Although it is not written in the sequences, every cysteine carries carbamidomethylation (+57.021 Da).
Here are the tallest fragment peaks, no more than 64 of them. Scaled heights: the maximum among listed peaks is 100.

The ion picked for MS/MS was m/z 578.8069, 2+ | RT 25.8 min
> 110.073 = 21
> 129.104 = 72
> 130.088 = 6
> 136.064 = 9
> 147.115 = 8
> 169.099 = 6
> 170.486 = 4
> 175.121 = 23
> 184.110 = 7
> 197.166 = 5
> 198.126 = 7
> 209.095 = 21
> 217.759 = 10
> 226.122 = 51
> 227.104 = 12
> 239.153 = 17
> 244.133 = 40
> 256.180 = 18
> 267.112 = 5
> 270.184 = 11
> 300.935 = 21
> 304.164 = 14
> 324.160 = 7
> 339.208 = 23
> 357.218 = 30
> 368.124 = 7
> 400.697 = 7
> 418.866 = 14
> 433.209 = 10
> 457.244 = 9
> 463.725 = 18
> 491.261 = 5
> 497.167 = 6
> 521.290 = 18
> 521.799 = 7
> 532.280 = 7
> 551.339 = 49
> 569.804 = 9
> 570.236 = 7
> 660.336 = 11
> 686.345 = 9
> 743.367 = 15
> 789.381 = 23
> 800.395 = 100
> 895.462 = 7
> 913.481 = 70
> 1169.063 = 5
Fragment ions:
| m/z | ion |
|---|---|
| 175.121 | y1 |
| 686.345 | y5 |
| 743.367 | y6 |
| 800.395 | y7 |
| 400.697 | y7++ |
| 913.481 | y8 |
| 457.244 | y8++ |
| 521.290 | y9++ |
| 244.133 | b2 |
| 357.218 | b3 |
| 895.462 | y8-H2O |
| 226.122 | b2-H2O |
| 227.104 | b2-NH3 |
| 339.208 | b3-H2O |
| 569.804 | precursor-H2O++ |
| 110.073 | imm. H |
Peptide call: DKLGGTCLHR (prob. 0.99)
Mods: only the fixed ones
Calculated mass: 1155.5819 Da
Share of listed intensity explained: 52%
Protein: Dihydrolipoyl dehydrogenase (lpdA, A0A1D2L484)
Position in protein: 36-45
Species: Brochothrix thermosphacta
Stretches of unproven order: T6-H9

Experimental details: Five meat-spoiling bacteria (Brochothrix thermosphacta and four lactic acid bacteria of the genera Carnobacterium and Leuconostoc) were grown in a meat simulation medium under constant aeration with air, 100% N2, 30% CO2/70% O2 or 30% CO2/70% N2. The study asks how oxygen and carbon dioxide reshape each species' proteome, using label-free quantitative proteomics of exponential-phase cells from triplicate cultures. Recorded for this sample: material: bacterial cells; medium: meat simulation medium; time: exponential growth phase. Proteolysis was carried out with trypsin. Peptides were fragmented with HCD and the spectra were recorded on Q Exactive HF-X.